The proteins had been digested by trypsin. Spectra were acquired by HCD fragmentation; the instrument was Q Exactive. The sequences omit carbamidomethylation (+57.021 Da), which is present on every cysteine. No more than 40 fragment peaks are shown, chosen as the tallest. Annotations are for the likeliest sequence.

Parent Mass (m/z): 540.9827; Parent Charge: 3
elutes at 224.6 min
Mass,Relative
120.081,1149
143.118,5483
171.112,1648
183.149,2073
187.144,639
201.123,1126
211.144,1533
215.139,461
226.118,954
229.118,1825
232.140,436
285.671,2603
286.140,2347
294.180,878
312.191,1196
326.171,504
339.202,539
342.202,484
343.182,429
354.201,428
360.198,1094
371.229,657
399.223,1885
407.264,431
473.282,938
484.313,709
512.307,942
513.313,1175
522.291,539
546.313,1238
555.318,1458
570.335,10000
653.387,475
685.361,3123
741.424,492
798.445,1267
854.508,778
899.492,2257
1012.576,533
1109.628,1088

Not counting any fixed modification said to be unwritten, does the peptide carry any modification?
No modifications to list.

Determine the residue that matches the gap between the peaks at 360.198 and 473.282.
With a residue mass of 113.084, leucine or isoleucine (L/I) matches the gap of 113.084.

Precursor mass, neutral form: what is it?
A neutral mass of 1619.926 Da follows from (m/z − 1.00728) × 3.

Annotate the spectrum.
y2 = 232.140; y3 = 360.198; y4 = 473.282; y5 = 570.335; y5^2 = 285.671; y6 = 685.361; y6^2 = 343.182; y7 = 798.445; y8 = 899.492; y9 = 1012.576; y10 = 1109.628; y10^2 = 555.318; b2 = 171.112; b3 = 286.140; b4 = 399.223; b5 = 512.307; y10-18^2 = 546.313; a2 = 143.118; a4 = 371.229; a5 = 484.313; int. LP-28 = 183.149; int. LT-28 = 187.144; int. ID-28 = 201.123; int. LP = 211.144; int. LT = 215.139; int. ID = 229.118; int. PLT-18 = 294.180; int. PLT = 312.191; int. IDP = 326.171; int. PLQ = 339.202; int. IDL = 342.202

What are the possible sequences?
GIDLLPLTIDPLQGR
Est. probability: 0.99

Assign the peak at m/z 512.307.
Peak at m/z 512.307, assigned b5: the first 5 residues (GIDLL), charge 1+.

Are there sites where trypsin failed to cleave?
None were missed.

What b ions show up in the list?
b2, b3, b4 and b5.